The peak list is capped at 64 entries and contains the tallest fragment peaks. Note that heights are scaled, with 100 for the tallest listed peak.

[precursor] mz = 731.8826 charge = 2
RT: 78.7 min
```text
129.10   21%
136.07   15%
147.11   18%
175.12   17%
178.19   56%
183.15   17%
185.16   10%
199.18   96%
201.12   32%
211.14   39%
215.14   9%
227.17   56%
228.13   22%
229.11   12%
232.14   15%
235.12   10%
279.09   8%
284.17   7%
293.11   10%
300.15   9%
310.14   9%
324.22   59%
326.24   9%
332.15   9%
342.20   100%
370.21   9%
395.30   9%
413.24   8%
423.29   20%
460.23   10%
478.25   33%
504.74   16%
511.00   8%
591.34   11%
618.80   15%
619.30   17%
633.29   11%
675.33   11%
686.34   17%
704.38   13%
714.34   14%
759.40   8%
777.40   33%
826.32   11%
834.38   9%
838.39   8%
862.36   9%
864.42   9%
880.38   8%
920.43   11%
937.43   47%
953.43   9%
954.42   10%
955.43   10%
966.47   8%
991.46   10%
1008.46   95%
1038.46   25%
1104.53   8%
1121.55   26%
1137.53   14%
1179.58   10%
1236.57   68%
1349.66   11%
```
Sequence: LLDIAC[Carbamidomethyl]WIH[Carbamidomethyl]HK (very likely)
Modifications: carbamidomethylation on C6 and carbamidomethylation on H9
Molecular formula: C67H103N19O16S
Error: -3.0 ppm
Order not fixed by the main ion series: W7-I8
Explained peaks: 342.20 -> b3, 199.18 -> a2, 1008.46 -> y7, 1236.57 -> y9, 227.17 -> b2, 937.43 -> y6, 478.25 -> y3, 201.12 -> int. LD-CO, 1121.55 -> y8, 129.10 -> y1-H2O, 147.11 -> y1, 619.30 -> y9^2 M+1, 686.34 -> b6, 504.74 -> y7^2, 618.80 -> y9^2, 229.11 -> int. LD, 675.33 -> y10^2, 1349.66 -> y10, 1179.58 -> b9, 460.23 -> y3-H2O, 300.15 -> int. DIA, 413.24 -> int. LDIA, 1104.53 -> y8-NH3, 284.17 -> y2

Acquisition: The biological source of the sample is Homo sapiens. The sample: material: retinal pigment epithelium, organelle-enriched fraction; clinical group: no AMD (Minnesota Grading System stage 1). Protease: trypsin. The data come from Orbitrap Fusion Lumos.